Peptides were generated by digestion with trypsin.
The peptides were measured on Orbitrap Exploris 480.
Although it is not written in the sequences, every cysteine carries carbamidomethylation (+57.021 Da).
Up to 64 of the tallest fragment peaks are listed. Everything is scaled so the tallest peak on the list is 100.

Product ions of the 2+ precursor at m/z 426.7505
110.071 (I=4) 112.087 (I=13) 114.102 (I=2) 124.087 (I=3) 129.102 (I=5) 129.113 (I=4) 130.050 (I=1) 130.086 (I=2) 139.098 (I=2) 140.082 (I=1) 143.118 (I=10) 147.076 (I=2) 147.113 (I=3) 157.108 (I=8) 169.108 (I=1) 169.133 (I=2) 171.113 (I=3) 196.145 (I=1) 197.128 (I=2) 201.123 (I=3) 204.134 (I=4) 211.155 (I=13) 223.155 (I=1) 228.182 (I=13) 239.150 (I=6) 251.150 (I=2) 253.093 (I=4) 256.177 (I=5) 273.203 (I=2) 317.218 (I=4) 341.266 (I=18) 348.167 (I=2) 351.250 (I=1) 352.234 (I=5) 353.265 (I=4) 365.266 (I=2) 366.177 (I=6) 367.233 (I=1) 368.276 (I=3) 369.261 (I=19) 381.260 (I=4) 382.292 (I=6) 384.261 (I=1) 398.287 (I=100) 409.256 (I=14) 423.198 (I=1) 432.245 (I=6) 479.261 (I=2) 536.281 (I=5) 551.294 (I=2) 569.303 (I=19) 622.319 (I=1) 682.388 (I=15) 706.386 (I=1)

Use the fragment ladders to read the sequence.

The precursor sits at m/z 426.7505 with charge 2+, so the neutral mass is 851.486 Da.

We read the y series from the C-terminus, starting from water plus a proton (19.018):
y1 147.113: +128.095 = K
y2 204.134: +57.021 = G
y3 317.218: +113.084 = L/I
y4 432.245: +115.027 = D
y5 569.303: +137.058 = H
y6 682.388: +113.085 = L/I
Delta mass, final y ion to intact peptide (MH+): 170.11 = a gap (could be A + V, or G + L/I, in either order)

Here is the b series, read from the N-terminus and starting from a proton (1.007):
b2 171.113: +170.106 = a gap (could be A + V, or G + L/I, in either order)
b? 536.281: +365.168 = an unassigned stretch
b? 706.386: +170.105 = a gap (could be A + V, or G + L/I, in either order)
Last b -> MH+ - H2O (whole peptide): 128.10 = K

So far the sequence reads [170.106 Da]LHDLGK, with masses in place of the unread parts. Mass does not tell L from I, so L stands for either.

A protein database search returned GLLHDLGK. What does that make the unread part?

170.106: GL, 170.106 by calculation
Whole peptide: calculated 851.487 Da, measured 851.486.

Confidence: very high
Identified fragments: y1 147.11, y2 204.13, y3 317.22, y4 432.25, y5 569.30, y6 682.39, b2 171.11, b5 536.28, b7 706.39, y1-18 129.10, y1-17 130.09, y5-18 551.29, a2 143.12, LHD internal 366.18, HDLG internal 423.20, LLHD internal 479.26, imm H 110.07